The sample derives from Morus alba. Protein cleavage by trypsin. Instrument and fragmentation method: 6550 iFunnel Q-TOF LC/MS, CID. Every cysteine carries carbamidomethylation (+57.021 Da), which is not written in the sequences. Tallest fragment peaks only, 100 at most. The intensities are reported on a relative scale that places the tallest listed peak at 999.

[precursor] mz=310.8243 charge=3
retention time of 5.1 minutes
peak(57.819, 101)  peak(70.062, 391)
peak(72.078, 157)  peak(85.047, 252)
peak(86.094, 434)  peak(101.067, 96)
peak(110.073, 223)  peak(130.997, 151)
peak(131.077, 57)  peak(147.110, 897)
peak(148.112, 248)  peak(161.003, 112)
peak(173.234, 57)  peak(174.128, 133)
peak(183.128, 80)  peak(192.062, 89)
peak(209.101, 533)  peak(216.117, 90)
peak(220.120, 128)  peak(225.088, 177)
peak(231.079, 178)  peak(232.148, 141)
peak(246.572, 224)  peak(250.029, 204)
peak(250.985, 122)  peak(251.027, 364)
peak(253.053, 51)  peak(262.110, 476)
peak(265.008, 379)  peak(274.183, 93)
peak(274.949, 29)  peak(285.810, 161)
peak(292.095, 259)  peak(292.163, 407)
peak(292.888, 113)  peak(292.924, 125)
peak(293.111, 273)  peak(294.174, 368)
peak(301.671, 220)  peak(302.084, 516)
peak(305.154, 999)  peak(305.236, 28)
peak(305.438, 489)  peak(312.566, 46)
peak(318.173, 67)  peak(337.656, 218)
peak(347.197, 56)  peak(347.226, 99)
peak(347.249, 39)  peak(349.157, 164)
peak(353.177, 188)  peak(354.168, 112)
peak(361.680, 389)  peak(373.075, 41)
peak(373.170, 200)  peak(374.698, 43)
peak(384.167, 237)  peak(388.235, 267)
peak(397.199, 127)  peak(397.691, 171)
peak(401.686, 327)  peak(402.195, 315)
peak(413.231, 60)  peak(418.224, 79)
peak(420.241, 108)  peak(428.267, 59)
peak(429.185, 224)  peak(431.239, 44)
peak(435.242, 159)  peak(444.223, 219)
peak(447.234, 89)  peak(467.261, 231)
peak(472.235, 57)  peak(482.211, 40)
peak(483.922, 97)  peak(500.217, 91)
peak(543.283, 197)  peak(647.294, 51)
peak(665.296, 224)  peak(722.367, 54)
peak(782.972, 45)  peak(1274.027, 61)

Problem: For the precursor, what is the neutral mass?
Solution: The neutral mass is 929.451 Da, from (m/z − 1.00728) × 3.

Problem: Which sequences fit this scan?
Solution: HAYQHFK (confidence 90%)

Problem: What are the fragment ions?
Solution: 305.154 = prec-17^3, 147.110 = y1, 209.101 = b2, 361.680 = y5^2, 294.174 = y2, 148.112 = y1 M+1, 384.167 = b6-17^2, 429.185 = int(YQH), 110.073 = immonium H, 353.177 = y5-17^2, 397.199 = y6^2, 500.217 = b4, 216.117 = y3^2, 722.367 = y5, 431.239 = y3, 482.211 = b4-18

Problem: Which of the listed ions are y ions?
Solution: y1, y2, y3, y5 and y6.

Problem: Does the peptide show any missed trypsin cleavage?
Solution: None.

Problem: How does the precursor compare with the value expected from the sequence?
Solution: A theoretical m/z of 310.8242 puts the error at +0.3 ppm.

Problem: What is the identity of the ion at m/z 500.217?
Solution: Assignment for m/z 500.217: b4, i.e. the first 4 residues (HAYQ), charge 1+.